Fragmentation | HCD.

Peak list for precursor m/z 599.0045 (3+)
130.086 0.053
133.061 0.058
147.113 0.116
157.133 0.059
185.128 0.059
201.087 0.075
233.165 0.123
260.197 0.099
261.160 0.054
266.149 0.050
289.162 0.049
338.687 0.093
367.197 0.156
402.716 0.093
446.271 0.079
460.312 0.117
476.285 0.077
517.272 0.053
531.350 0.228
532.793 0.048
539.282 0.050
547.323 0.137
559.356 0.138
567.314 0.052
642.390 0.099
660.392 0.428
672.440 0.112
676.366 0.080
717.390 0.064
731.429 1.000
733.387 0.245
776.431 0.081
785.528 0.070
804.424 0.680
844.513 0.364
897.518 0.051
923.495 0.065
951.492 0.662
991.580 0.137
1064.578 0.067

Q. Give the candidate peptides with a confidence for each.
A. PPAPLAEGAFLAEASLLK - secure

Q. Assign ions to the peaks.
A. 731.429 -> y7 | 804.424 -> b9 | 951.492 -> b10 | 660.392 -> y6 | 844.513 -> y8 | 733.387 -> b8 | 531.350 -> y5 | 547.323 -> b6 | 991.580 -> y9 | 233.165 -> int FL-CO | 460.312 -> y4 | 147.113 -> y1 | 260.197 -> y2 | 776.431 -> a9 | 676.366 -> b7 | 476.285 -> b5 | 201.087 -> int AE | 1064.578 -> b11 | 923.495 -> a10 | 157.133 -> int LA-CO | 185.128 -> int LA | 261.160 -> int FL | 130.086 -> y1-NH3 | 539.282 -> int PLAEGA | 266.149 -> b3

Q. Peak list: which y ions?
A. y1, y2, y4, y5, y6, y7, y8 and y9.

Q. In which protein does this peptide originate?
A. Zinc finger protein 687 (ZNF687, Q8N1G0), residues 355 to 372.

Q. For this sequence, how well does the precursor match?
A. Error in ppm: -0.6 (calculated m/z 599.0049).